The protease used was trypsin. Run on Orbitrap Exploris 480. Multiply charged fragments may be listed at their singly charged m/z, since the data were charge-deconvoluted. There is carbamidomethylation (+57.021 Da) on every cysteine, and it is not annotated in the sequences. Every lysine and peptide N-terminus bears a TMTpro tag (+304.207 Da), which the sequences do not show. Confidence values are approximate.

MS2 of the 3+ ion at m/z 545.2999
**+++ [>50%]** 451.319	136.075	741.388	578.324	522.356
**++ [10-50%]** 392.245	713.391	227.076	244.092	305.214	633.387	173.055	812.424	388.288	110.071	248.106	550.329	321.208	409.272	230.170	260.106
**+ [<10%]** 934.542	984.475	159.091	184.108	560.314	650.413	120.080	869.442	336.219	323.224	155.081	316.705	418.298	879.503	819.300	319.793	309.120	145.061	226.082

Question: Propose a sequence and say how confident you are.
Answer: {"SWYAGDQAK": 0.99}

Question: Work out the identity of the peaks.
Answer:
ion	m/z
imm Y	136.075
internal GD-28	145.061
imm W	159.091
internal GD	173.055
internal DQ	244.092
intact tag	305.214
b1	392.245
y1	451.319
y2	522.356
a2	550.329
b2-18	560.314
b2	578.324
y3-17	633.387
y3	650.413
a3	713.391
b3	741.388
b4	812.424
b5	869.442
b6	984.475

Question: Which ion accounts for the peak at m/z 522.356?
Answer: m/z 522.356, ion y2, the last 2 residues (AK), charge 1+.

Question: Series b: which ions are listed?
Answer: b1, b2, b3, b4, b5 and b6.

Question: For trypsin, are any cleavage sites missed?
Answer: Missed cleavages: none.

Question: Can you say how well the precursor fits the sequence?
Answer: The computed m/z is 545.2992; the error is therefore +1.3 ppm.